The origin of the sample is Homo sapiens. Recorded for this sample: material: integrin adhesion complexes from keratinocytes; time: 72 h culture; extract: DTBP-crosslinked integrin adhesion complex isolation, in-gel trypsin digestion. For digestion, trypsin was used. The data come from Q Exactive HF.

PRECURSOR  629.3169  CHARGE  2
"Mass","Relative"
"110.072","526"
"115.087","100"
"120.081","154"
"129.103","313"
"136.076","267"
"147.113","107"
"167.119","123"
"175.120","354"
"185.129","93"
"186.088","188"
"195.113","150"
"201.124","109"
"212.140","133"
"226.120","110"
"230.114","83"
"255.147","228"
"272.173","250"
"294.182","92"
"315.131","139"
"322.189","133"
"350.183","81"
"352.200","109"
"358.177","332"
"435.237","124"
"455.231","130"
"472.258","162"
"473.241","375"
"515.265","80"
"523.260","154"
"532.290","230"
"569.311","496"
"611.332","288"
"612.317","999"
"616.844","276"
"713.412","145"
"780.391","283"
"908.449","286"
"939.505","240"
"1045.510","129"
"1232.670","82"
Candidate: (+42.01)-GLHQSIEEFR - 65%
Peak assignments: 110.072 immonium H | 120.081 immonium F | 175.120 y1 | 185.129 a2 | 195.113 b2-H2O | 322.189 y2 | 350.183 b3 | 523.260 y8++ | 780.391 y6 | 908.449 y7 | 1045.510 y8